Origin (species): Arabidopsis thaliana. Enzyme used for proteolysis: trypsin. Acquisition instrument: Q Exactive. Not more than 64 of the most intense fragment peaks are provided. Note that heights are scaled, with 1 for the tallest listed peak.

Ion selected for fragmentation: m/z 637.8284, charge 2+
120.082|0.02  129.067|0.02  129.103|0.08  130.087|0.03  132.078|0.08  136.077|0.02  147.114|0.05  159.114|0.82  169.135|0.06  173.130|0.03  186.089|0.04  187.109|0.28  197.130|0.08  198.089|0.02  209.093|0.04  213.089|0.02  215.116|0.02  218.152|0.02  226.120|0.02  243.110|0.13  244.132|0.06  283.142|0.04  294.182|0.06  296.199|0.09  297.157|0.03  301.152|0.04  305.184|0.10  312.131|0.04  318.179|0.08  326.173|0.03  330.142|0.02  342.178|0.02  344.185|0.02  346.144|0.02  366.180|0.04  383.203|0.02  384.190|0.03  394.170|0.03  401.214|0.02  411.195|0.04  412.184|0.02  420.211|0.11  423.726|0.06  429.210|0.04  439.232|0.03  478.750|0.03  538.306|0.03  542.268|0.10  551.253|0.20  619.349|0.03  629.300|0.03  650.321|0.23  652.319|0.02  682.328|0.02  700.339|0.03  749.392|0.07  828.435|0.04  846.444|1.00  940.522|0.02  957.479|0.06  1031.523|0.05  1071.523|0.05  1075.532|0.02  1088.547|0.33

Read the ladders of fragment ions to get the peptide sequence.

Precursor m/z 637.8284 at 2+ works out to 1273.642 Da neutral mass.

y series read C-terminus first; origin at water plus a proton (19.018):
y1 147.114: +128.096 = K
y2 218.152: +71.038 = A
y3 305.184: +87.032 = S
y4 420.211: +115.027 = D
y5 551.253: +131.042 = M
y6 650.321: +99.068 = V
y7 749.392: +99.071 = V
y8 846.444: +97.052 = P
y10 1031.523: +185.079 = possibly A + N, or G + Q
y11 1088.547: +57.024 = G
Intact peptide (MH+) less the final y ion: 186.10 = possibly S + V

Starting from a proton (1.007), the b series reads from the N-terminus:
b2 187.109: +186.102 = possibly S + V
b3 244.132: +57.023 = G
b4 301.152: +57.020 = G
b5 429.210: +128.058 = Q

Combined: <gap 186.102>GGQPVVMDSAK. These steps give only the mass of each gap.

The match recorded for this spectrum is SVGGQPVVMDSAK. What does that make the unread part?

- SV: calculated 186.100, observed 186.102
The whole peptide comes to 1273.634 Da, against 1273.642 measured.

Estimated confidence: 0.99
Peaks accounted for:
- 129.103: y(1)-H2O+
- 130.087: y(1)-NH3+
- 147.114: y(1)+
- 159.114: a(2)+
- 169.135: int. PV-CO
- 186.089: int. GQ
- 187.109: b(2)+
- 197.130: int. PV
- 218.152: y(2)+
- 226.120: b(3)-H2O+
- 243.110: int. GGQ
- 244.132: b(3)+
- 283.142: b(4)-H2O+
- 296.199: int. PVV
- 301.152: b(4)+
- 305.184: y(3)+
- 342.178: int. VGGQ
- 346.144: int. VMD
- 401.214: a(5)+
- 412.184: b(5)-NH3+
- 420.211: y(4)+
- 423.726: y(8)++
- 429.210: b(5)+
- 478.750: y(9)-H2O++
- 542.268: int. PVVMD
- 551.253: y(5)+
- 629.300: int. PVVMDS
- 650.321: y(6)+
- 749.392: y(7)+
- 828.435: y(8)-H2O+
- 846.444: y(8)+
- 957.479: y(9)-NH3+
- 1031.523: y(10)+
- 1071.523: y(11)-NH3+
- 1088.547: y(11)+